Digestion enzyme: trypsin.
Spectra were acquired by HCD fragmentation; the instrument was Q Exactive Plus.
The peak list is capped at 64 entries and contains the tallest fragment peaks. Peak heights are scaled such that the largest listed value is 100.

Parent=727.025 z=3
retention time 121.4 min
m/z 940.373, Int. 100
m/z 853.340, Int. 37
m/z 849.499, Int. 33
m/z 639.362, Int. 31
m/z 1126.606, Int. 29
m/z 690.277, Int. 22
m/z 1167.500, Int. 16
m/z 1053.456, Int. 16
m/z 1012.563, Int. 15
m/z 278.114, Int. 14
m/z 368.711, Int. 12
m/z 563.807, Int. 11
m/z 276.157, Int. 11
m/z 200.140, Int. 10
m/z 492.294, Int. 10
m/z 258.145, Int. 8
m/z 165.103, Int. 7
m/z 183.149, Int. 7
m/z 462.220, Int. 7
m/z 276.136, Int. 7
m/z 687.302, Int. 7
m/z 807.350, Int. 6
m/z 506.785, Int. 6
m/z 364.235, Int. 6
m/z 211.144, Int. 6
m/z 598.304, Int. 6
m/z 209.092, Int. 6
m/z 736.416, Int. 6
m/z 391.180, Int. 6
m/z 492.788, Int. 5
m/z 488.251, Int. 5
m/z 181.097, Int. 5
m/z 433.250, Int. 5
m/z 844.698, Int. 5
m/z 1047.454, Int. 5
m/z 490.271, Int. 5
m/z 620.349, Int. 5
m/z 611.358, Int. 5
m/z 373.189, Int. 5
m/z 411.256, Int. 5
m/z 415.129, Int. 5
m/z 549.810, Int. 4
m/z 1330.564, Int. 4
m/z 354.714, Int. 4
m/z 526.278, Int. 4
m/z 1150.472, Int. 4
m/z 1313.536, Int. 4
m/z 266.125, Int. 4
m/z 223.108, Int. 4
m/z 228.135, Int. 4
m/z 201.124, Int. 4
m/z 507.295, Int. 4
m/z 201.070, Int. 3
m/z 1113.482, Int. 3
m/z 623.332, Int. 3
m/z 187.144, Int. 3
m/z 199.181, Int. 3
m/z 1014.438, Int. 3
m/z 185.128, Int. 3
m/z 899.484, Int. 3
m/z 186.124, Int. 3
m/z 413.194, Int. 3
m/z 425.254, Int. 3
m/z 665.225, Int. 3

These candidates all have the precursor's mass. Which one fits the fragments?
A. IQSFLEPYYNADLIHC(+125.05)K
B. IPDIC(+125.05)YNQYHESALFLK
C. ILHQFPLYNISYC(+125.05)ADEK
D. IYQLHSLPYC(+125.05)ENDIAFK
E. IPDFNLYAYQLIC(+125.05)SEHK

C, namely ILHQFPLYNISYC(+125.05)ADEK.

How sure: confident, 99%
Peak identities:
* 183.15 = PL-CO internal
* 199.18 = a2
* 200.14 = NI-CO internal
* 201.12 = IS internal
* 211.14 = PL internal
* 228.14 = NI internal
* 258.15 = y2-H2O
* 266.13 = HQ internal
* 276.14 = QF internal
* 276.16 = y2
* 278.11 = YN internal
* 364.24 = b3
* 368.71 = b6 2+
* 373.19 = QFP internal
* 391.18 = y3
* 413.19 = HQF internal
* 415.13 = C(+125.05)AD internal
* 425.25 = b7 2+
* 462.22 = y4
* 488.25 = PLYN internal
* 492.29 = b4
* 506.79 = b8 2+
* 526.28 = LHQF internal
* 563.81 = b9 2+
* 620.35 = b10 2+
* 639.36 = b5
* 690.28 = y5
* 736.42 = b6
* 849.50 = b7
* 853.34 = y6
* 940.37 = y7
* 1012.56 = b8
* 1053.46 = y8
* 1126.61 = b9
* 1150.47 = y9-NH3
* 1167.50 = y9
* 1313.54 = y10-NH3
* 1330.56 = y10